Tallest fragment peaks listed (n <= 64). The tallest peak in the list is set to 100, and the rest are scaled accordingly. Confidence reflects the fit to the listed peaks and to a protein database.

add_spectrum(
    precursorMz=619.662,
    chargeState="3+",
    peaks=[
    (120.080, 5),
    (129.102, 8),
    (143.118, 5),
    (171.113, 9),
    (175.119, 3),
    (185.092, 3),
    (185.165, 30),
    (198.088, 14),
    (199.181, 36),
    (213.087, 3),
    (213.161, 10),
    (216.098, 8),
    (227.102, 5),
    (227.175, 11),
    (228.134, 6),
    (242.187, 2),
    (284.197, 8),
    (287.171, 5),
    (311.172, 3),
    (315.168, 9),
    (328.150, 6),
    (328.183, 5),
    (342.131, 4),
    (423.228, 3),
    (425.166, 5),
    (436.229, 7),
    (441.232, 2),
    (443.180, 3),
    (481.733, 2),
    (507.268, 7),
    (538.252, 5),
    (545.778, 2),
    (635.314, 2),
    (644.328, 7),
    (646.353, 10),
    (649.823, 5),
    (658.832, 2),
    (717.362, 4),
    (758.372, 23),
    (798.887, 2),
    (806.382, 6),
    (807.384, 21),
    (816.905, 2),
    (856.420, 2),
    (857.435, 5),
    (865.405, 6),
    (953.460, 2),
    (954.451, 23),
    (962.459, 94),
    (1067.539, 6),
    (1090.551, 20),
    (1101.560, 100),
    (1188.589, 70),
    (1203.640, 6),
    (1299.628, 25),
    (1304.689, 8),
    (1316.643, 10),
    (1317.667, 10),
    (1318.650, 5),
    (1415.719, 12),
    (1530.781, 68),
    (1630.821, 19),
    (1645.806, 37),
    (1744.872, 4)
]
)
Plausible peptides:
1. LLGSAVQSPFVNHAGFGR [99%]
Molecular formula: C84H129N25O23
Calculated mass: 1855.9693 Da
Intensity explained: 51%
Bond coverage: 12 of 17
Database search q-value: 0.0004
From protein: histone acetyltransferase (LOC113501652, A0A7E5WDX3)
Position in protein: 861-878
Species: Trichoplusia ni
Order not fixed by the main ion series: S4-A5, P9-F10, G15-G17
Annotated peaks: {"y1 +R": 175.119, "y4 +GFG": 436.229, "y5 +A": 507.268, "y6 +H": 644.328, "y7 +N": 758.372, "y8 +V": 857.435, "y10 +PF": 1101.560, "y11 +S": 1188.589, "y12 +Q": 1316.643, "y12 2+": 658.832, "y13 +V": 1415.719, "y16 +GSA": 1630.821, "b2 +LL": 227.175, "b3 +G": 284.197, "y12-NH3": 1299.628, "y12-H2O 2+": 649.823, "y16-NH3 2+": 807.384, "a2": 199.181, "internal-LG-CO": 143.118, "internal-LG": 171.113, "internal-SP": 185.092, "internal-QS-H2O": 198.088, "internal-QS": 216.098, "internal-VQ": 228.134, "internal-VQS": 315.168, "Imm-F": 120.080}

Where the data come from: Species in the dataset: Spodoptera frugiperda and Trichoplusia ni. Recorded for this sample: strain: High Five; material: cells; extract: tryptic peptides, high pH reversed-phase prefractionated; method: MaxQuant Andromeda peak list, HCD FTMS. Protein digestion was performed with trypsin. Note that fragments of known charge are reported as if singly charged.